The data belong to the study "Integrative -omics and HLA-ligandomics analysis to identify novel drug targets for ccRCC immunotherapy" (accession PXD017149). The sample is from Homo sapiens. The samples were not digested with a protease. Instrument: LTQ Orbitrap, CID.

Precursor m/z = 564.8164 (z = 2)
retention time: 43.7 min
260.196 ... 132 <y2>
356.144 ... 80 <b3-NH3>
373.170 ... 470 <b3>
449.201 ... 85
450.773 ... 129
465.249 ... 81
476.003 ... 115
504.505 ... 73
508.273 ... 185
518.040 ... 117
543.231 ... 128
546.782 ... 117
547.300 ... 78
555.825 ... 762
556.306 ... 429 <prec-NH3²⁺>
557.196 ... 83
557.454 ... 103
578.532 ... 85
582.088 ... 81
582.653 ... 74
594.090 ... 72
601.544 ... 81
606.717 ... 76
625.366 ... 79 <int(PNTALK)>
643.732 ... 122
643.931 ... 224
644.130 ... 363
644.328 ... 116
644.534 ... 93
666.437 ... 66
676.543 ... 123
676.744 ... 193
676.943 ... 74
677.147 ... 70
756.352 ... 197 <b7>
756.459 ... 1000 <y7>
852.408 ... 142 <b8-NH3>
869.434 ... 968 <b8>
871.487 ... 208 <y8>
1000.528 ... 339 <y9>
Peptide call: KEDPNTALKL
ID confidence: secure, 99%
Modifications: none
Elemental formula: C49H85N13O17
Bonds covered: 5 of 9
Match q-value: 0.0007
Measured neutral mass: 1127.618 Da
Order not fixed by the main ion series: P4-A7, K9-L10